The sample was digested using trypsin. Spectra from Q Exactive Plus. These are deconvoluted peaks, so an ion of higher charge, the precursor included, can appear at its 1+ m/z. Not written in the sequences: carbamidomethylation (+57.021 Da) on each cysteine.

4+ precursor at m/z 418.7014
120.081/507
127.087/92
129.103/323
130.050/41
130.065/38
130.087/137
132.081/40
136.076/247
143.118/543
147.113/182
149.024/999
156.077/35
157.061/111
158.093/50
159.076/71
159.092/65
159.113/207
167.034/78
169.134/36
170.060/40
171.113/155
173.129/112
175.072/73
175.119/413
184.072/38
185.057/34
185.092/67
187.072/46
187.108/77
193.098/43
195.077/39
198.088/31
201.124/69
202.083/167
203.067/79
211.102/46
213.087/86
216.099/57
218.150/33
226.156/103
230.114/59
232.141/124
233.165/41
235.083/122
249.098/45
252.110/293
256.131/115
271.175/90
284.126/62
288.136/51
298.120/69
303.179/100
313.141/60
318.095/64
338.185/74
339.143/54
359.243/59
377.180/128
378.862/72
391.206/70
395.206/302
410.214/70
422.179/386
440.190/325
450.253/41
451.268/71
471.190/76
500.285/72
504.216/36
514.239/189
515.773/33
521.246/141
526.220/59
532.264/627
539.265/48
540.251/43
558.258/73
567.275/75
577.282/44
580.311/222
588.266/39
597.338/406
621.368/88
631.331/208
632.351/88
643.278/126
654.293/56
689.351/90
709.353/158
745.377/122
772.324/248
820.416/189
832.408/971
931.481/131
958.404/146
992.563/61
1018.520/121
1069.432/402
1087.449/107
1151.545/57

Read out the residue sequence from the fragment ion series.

The precursor at m/z 418.7014, charge 4+, has a neutral mass of 1670.776 Da.

y series | from C-terminus | start H2O + H+ (19.018):
y1 175.119: +156.101 = R
y2 232.141: +57.022 = G
y3 395.206: +163.065 = Y
y4 532.264: +137.058 = H
y5 631.331: +99.067 = V
y6 745.377: +114.046 = N
y7 832.408: +87.031 = S
y8 931.481: +99.073 = V
y9 1018.520: +87.039 = S
Going from the last y ion to the whole peptide (MH+): 653.26 = a stretch of undetermined residues

Beginning at a proton (1.007), read the b ions from the N-terminus:
b2 252.110: +251.103 = maybe H + N; order not shown
b3 339.143: +87.033 = S
b4 440.190: +101.047 = T
b5 539.265: +99.075 = V
b6 654.293: +115.028 = D

The steps fix (251.103 Da)STVDSVSNVHYGR, where a mass stands for residues that they leave open.

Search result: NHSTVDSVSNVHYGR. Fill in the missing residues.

251.103 Da is NH, whose residues add up to 251.102.
Whole peptide: calculated 1670.776 Da, measured 1670.776.

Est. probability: 0.99
Peak identities:
- 136.076: imm Y
- 158.093: y1-NH3
- 175.119: y1
- 232.141: y2
- 235.083: b2-NH3
- 252.110: b2
- 339.143: b3
- 395.206: y3
- 422.179: b4-H2O
- 440.190: b4
- 514.239: int. NVHY
- 521.246: b5-H2O
- 532.264: y4
- 539.265: b5
- 567.275: y10++
- 631.331: y5
- 654.293: b6
- 745.377: y6
- 832.408: y7
- 931.481: y8
- 1018.520: y9